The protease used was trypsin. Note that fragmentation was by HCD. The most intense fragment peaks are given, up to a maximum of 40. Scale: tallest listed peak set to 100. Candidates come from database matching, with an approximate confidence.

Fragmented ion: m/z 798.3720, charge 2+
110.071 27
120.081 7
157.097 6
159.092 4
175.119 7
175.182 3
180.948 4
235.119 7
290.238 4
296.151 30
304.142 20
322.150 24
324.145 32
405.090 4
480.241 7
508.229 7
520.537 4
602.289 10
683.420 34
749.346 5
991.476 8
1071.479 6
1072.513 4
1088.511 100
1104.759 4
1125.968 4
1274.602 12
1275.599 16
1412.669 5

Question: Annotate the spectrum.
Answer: 175.119 (y(1) +R), 602.289 (y(5)), 1088.511 (y(9)), 1274.602 (y(10) +W), 322.150 (b(3) +SPH), 508.229 (b(4) +W), 1071.479 (y(9)-17), 304.142 (b(3)-18), 157.097 (a(2)), 235.119 (int(PH)), 296.151 (int(HW-28)), 324.145 (int(HW)), 110.071 (imm(H)), 120.081 (imm(F)), 159.092 (imm(W)), 1275.599 (y(10) iso1)

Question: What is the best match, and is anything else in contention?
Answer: SPHWPQNFPENSR
Assignment confidence: secure, 99%
Other possibilities: none found

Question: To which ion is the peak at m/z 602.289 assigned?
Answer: That peak, m/z 602.289, is y(5): the last 5 residues (PENSR), charge 1+.

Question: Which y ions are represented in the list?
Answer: y1, y5, y9 and y10.